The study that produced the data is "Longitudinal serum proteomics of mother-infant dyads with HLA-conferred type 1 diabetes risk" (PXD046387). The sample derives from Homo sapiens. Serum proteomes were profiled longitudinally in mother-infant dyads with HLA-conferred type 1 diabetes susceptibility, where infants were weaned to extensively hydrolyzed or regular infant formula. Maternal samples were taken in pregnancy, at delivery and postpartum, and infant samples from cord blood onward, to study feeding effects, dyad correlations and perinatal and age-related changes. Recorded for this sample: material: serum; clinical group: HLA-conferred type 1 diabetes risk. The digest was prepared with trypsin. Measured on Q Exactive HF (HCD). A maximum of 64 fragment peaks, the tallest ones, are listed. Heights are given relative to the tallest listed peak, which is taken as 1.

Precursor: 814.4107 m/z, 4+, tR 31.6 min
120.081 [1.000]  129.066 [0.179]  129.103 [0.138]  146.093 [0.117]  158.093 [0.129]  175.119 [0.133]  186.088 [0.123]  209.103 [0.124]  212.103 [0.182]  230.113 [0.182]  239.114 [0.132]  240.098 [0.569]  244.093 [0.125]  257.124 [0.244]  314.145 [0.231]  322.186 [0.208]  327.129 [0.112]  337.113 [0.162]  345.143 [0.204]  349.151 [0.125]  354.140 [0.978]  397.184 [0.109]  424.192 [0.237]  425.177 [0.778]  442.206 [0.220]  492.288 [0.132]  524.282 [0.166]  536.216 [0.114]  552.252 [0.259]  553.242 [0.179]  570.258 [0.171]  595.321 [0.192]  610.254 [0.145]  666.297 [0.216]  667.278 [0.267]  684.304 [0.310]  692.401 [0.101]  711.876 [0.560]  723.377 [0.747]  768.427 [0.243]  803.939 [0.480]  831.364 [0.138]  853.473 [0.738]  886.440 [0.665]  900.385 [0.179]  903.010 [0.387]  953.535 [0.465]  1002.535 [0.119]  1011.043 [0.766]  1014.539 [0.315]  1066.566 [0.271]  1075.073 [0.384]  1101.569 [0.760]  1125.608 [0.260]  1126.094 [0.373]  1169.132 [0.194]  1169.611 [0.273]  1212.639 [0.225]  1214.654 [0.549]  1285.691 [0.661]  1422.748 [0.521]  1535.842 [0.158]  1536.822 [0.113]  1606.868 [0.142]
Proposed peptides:
#1 QQNAQGGFSSTQDTVVALHALSKYGAATFTR, very high, 99%
Modified residues: none
Molecular formula: C141H220N42O47
Precursor error: +0.6 ppm
Bonds covered: 23 of 30
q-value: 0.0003
Protein match: Alpha-2-macroglobulin (A2M, P01023)
Location: 1241-1271
Species: Homo sapiens
Measured neutral mass: 3253.614 Da
Peak identities: Imm-F = 120.081, b_3-17 = 354.140, b_4-17 = 425.177, y_19^2 = 1011.043, y_10 = 1101.569, y_7 = 723.377, y_16^2 = 853.473, y_8 = 886.440, y_12 = 1285.691, b_2-17 = 240.098, y_13^2 = 711.876, y_11 = 1214.654, y_13 = 1422.748, y_15^2 = 803.939, y_18^2 = 953.535, y_17^2 = 903.010, y_20^2 = 1075.073, y_9 = 1014.539, b_7 = 684.304, y_20-17^2 = 1066.566, b_7-17 = 667.278, y_21^2 = 1125.608, b_5-18 = 552.252, b_2 = 257.124, y_14^2 = 768.427, b_4-18 = 424.192, int QNA = 314.145, y_23^2 = 1212.639, b_4 = 442.206, b_7-18 = 666.297, int ALH = 322.186, int TQD = 345.143, y_5 = 595.321, int TQ-18 = 212.103, int TQ = 230.113, b_5-17 = 553.242, b_9-18 = 900.385, int GA = 129.066, b_5 = 570.258, y_4 = 524.282, y_14 = 1535.842, b_6-17 = 610.254, y_15 = 1606.868, b_8 = 831.364, y_1 = 175.119, b_2-18 = 239.114, y_1-17 = 158.093, int QD = 244.093, int GGFS = 349.151, int HA = 209.103, int NA = 186.088, y_19-17^2 = 1002.535, int TQD-18 = 327.129